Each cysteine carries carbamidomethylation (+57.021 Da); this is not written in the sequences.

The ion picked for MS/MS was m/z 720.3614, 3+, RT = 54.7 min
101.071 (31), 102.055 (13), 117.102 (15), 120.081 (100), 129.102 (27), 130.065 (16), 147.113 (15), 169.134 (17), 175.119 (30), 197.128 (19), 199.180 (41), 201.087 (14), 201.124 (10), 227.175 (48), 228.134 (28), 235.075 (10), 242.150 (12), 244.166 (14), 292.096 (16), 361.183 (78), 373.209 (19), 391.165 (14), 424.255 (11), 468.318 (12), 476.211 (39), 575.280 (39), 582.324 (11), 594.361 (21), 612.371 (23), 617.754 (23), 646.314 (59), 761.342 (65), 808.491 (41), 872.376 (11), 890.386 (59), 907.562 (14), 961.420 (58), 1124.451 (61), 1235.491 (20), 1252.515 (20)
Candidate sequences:
* IILQGSPVVQM[Dioxidation]AEDAVDGER: 90%
Modified residues: dioxidation on M11 | Formula: C90H151N25O34S | Monoisotopic mass: 2158.0576 Da | Precursor error: +2.2 ppm | Backbone bonds with an ion: 14 of 19 | Protein match: Complement C3 (C3, P01027) | Protein positions: 980-999
Identified fragments:
- immonium Q, 101.071
- immonium E, 102.055
- int PV-CO, 169.134
- y(1), 175.119
- int PV, 197.128
- a(2), 199.180
- int AE, 201.087
- b(2), 227.175
- int VQ, 228.134
- int M[Dioxidation]A, 235.075
- int LQ, 242.150
- int QM[Dioxidation], 292.096
- y(3), 361.183
- int VQM[Dioxidation], 391.165
- int PVVQ, 424.255
- b(4), 468.318
- y(4), 476.211
- y(5), 575.280
- b(6)-H2O, 594.361
- b(6), 612.371
- y(11)-H2O 2+, 617.754
- y(6), 646.314
- y(7), 761.342
- b(8), 808.491
- y(8)-H2O, 872.376
- y(8), 890.386
- b(9), 907.562
- y(9), 961.420
- y(10), 1124.451
- y(11)-NH3, 1235.491
- y(11), 1252.515

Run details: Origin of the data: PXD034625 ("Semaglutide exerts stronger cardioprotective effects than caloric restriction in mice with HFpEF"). Species: Mus musculus. Sample conditions: material: blood plasma. Protease for the digest: trypsin. The peptide ions were fragmented by HCD.